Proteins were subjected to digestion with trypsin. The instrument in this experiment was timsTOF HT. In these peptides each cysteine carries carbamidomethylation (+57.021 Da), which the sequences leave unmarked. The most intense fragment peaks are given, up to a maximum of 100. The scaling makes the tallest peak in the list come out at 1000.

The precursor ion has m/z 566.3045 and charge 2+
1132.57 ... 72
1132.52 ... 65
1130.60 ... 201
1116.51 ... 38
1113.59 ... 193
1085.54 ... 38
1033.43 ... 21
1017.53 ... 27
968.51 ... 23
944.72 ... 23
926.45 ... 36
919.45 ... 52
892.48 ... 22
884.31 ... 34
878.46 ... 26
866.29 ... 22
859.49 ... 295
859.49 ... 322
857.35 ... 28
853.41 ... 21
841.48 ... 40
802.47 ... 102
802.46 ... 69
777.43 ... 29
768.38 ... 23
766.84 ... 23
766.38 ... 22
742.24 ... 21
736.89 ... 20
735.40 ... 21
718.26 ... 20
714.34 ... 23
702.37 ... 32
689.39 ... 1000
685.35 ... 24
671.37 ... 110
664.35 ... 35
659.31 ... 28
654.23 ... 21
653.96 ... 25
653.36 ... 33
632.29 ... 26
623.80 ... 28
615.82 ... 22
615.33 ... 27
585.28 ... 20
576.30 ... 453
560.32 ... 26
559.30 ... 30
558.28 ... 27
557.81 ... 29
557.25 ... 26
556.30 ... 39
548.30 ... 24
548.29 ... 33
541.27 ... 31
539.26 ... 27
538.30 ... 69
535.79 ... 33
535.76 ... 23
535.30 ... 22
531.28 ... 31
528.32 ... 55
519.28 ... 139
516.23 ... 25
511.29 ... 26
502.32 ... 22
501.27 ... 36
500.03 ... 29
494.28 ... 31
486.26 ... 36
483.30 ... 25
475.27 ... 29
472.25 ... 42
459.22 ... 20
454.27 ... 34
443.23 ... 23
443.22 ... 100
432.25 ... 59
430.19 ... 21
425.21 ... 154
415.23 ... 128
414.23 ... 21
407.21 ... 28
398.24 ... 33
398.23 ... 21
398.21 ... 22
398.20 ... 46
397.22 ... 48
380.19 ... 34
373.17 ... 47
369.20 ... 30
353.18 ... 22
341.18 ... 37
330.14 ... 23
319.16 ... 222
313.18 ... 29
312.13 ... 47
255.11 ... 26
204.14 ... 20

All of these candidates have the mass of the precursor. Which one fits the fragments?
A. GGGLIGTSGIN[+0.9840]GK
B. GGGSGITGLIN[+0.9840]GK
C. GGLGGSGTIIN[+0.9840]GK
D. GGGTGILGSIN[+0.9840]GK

Answer: D

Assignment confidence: 98%
Peak identities: 204.14 (y2) | 319.16 (y3) | 432.25 (y4) | 519.28 (y5) | 576.30 (y6) | 689.39 (y7) | 802.46 (y8) | 859.49 (y9) | 330.14 (b5) | 443.22 (b6) | 556.30 (b7) | 501.27 (y5-H2O) | 558.28 (y6-H2O) | 671.37 (y7-H2O) | 841.48 (y9-H2O) | 472.25 (y10-NH3 2+) | 255.11 (b4-H2O) | 312.13 (b5-H2O) | 425.21 (b6-H2O) | 538.30 (b7-H2O) | 415.23 (a6) | 373.17 (int GSIN[+0.9840])